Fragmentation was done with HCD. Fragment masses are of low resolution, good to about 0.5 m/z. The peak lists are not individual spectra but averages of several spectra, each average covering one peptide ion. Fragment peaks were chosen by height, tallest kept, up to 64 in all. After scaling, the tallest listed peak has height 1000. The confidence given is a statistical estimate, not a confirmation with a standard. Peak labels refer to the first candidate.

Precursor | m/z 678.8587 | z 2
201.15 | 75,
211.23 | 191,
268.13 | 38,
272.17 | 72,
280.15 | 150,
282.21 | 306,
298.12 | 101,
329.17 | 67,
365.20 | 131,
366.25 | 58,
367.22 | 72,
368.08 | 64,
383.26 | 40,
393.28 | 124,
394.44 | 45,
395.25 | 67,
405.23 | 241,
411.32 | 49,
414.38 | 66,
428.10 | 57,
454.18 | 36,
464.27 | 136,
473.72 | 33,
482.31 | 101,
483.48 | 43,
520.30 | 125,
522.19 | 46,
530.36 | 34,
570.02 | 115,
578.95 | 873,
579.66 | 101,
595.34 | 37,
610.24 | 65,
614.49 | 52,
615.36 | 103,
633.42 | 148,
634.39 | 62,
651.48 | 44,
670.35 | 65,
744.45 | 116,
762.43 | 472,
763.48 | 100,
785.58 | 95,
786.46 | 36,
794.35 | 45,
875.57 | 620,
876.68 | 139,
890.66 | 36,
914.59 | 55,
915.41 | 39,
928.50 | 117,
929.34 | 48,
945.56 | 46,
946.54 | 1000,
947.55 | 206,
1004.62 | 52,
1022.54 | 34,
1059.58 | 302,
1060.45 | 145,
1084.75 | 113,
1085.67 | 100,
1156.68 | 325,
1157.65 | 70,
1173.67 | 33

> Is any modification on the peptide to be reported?
Yes, the peptide bears a heavy SILAC label on L8.

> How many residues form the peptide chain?
12 residues in total.

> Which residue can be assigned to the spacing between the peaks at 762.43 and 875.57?
Measured gap 113.14 versus residue mass 113.08: a match to leucine or isoleucine (L/I).

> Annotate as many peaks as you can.
633.42 (y5), 762.43 (y6), 875.57 (y7), 946.54 (y8), 1059.58 (y9), 530.36 (y9 2+), 1156.68 (y10), 578.95 (y10 2+), 614.49 (y11 2+), 201.15 (b2), 298.12 (b3), 411.32 (b4), 482.31 (b5), 595.34 (b6), 615.36 (y5-H2O), 744.45 (y6-H2O), 928.50 (y8-H2O), 570.02 (y10-H2O 2+), 280.15 (b3-H2O), 393.28 (b4-H2O), 464.27 (b5-H2O), 383.26 (a4), 394.44 (b4-H2O M+1), 483.48 (b5 M+1), 634.39 (y5 M+1), 763.48 (y6 M+1), 876.68 (y7 M+1), 929.34 (y8-H2O M+1), 947.55 (y8 M+1), 1060.45 (y9 M+1), 1157.65 (y10 M+1)

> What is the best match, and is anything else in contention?
EAPLAIEL[Label:13C(6)]DHDK (prob. 0.99)

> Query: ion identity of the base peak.
Assignment for m/z 946.54: y8, i.e. the last 8 residues (AIELDHDK), charge 1+.